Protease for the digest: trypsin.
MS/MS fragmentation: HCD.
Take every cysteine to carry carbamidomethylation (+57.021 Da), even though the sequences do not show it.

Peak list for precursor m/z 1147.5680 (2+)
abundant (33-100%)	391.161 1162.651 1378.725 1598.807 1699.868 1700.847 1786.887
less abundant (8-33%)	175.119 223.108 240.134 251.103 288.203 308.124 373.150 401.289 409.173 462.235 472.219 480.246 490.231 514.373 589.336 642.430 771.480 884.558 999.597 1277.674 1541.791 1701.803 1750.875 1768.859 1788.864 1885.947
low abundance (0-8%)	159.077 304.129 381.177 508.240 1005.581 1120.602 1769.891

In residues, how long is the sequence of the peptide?
The peptide is 20 residues long.

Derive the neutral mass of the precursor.
Applying (m/z − 1.00728) × 2 yields 2293.121 Da.

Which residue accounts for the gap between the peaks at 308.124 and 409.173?
With a residue mass of 101.048, threonine (T) matches the gap of 101.049.

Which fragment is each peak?
y1 at 175.12, y2 at 288.20, y3 at 401.29, y4 at 514.37, y5 at 642.43, y6 at 771.48, y7 at 884.56, y9 at 1162.65, y10 at 1277.67, y11 at 1378.73, y12 at 1541.79, y13 at 1598.81, y14 at 1699.87, y15 at 1786.89, y16 at 1885.95, b2 at 251.10, b3 at 308.12, b4 at 409.17, b5 at 508.24, b4-H2O at 391.16, b5-H2O at 490.23, a2 at 223.11, a4 at 381.18, a5 at 480.25, internal-GT at 159.08

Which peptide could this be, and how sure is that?
SYGTVSTGYTDYDLEQIILR (prob. 0.99)

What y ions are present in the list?
y1, y2, y3, y4, y5, y6, y7, y9, y10, y11, y12, y13, y14, y15 and y16.

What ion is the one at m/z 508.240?
The ion at m/z 508.240 is b5, corresponding to the first 5 residues (SYGTV), charge 1+.

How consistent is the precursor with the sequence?
Calculation gives m/z 1147.5630, hence an error of +4.4 ppm.